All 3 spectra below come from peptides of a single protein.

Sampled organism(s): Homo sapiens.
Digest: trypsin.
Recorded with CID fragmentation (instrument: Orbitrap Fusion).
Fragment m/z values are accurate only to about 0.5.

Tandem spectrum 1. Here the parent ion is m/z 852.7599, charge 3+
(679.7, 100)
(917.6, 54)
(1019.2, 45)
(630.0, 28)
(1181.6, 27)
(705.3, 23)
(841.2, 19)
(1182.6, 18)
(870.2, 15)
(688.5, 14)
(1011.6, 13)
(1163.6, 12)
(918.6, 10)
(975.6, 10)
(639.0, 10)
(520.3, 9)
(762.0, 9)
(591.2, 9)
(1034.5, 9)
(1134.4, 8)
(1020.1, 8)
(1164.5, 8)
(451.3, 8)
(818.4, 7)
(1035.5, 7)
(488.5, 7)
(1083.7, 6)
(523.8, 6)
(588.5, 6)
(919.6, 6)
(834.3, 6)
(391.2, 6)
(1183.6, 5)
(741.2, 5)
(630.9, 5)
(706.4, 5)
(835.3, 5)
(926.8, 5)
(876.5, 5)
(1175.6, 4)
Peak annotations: y3 at 391.2 | y4 at 520.3 | b6^2 at 523.8 | y5 or y10^2 at 591.2 | b8^2 at 639.0 | b9-18^2 at 679.7 | b9^2 at 688.5 | y6 at 705.3 | y6+i at 706.4 | b10^2 at 762.0 | y7 at 818.4 | y15^2 at 841.2 | b12^2 at 870.2 | b4 at 876.5 | b13-18^2 at 917.6 | b13^2 at 926.8 | b5 at 975.6 | b15^2 at 1019.2 | y9 at 1034.5 | y9+i at 1035.5 | b16^2 at 1083.7 | b17^2 at 1134.4 | y10-18 at 1163.6 | b7 at 1175.6 | y10 at 1181.6 | y10+i at 1182.6
Ranked matches:
1. [TMTpro]-WQQEVAETVFDTINAETDR (high, 99%)

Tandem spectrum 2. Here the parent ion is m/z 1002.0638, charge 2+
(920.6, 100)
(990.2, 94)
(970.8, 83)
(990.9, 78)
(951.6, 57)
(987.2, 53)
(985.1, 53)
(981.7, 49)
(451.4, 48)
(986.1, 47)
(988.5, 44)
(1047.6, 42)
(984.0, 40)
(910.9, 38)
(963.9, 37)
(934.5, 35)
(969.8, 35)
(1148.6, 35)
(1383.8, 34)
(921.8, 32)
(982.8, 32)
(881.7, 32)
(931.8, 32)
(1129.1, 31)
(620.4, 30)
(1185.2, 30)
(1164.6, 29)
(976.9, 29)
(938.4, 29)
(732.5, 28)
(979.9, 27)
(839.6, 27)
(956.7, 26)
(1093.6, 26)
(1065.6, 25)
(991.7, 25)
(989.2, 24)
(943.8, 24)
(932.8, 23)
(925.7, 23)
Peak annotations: y1 at 451.4 | b3 at 620.4 | y4 at 839.6 | b5 at 934.5 | y5 at 938.4 | b6-18 at 1047.6 | b6 at 1065.6 | b7 at 1164.6 | y8 at 1383.8
Ranked matches:
1. [TMTpro]-SLDWQMVFLQK[TMTpro] (high, 98%)

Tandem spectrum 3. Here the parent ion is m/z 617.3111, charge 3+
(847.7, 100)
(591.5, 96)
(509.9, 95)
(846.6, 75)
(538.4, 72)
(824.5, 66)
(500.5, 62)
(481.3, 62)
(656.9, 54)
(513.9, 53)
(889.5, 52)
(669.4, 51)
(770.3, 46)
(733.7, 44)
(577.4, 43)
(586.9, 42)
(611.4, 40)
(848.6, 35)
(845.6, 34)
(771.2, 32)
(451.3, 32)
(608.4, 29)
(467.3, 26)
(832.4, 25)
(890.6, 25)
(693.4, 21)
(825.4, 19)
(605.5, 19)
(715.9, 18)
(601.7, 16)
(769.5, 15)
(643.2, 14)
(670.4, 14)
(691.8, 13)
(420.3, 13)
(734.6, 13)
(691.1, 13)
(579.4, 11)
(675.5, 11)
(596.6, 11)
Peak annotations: b1 at 420.3 | y1 at 451.3 | b5^2 at 481.3 | b6^2 at 509.9 | y6^2 at 513.9 | y2 at 538.4 | y7^2 at 579.4 | b7^2 at 591.5 | prec-18^3 at 611.4 | b8^2 at 656.9 | y3 at 669.4 | y3+i at 670.4 | b3 at 693.4 | y9^2 at 715.9 | b4 at 824.5 | b4+i at 825.4 | y4 at 832.4 | y5 at 889.5 | y5+i at 890.6
Ranked matches:
1. [TMTpro]-DC[Carbamidomethyl]IMHGYMSK[TMTpro] (high, 99%)

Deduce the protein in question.
Beta-adrenergic receptor kinase 1 (GRK2, P25098).

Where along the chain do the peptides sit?
SLDWQMVFLQK (455-465), WQQEVAETVFDTINAETDR (517-535), DCIMHGYMSK (558-567).

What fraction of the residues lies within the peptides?
40 of 689 amino acid residues (6%).